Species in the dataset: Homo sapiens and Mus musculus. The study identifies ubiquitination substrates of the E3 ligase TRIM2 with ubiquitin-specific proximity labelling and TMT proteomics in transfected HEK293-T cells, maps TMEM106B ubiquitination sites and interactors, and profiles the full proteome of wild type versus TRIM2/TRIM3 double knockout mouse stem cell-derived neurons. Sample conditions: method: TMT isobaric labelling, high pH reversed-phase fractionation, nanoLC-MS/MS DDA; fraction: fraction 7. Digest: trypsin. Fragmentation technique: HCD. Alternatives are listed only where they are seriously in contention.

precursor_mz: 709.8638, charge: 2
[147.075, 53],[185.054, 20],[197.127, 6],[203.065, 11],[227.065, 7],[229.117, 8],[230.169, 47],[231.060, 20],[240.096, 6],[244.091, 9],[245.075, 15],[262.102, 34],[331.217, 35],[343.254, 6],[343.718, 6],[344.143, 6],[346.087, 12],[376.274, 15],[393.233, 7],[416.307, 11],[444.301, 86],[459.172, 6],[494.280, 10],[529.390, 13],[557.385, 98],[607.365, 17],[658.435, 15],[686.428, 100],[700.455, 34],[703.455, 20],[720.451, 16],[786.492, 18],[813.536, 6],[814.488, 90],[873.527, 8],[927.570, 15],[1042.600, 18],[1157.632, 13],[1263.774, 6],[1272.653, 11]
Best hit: [TMT6plex]-TLLEQLDDDQ [very strong]
Theoretical neutral mass: 1417.7139 Da
Error: -0.6 ppm
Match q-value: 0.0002
Observed mass: 1417.713 Da
Order taken from the database: none
Matched peaks: y1 at 147.075; internal DD-CO at 203.065; internal LD at 229.117; intact tag at 230.169; internal DD at 231.060; y2-H2O at 244.091; y2-NH3 at 245.075; y2 at 262.102; b1 at 331.217; internal LDD at 344.143; internal DDD at 346.087; a2 at 416.307; b2 at 444.301; internal LDDD at 459.172; a3 at 529.390; b3 at 557.385; a4 at 658.435; b4 at 686.428; a5 at 786.492; b5 at 814.488; b6 at 927.570; b7 at 1042.600; b8 at 1157.632; b9 at 1272.653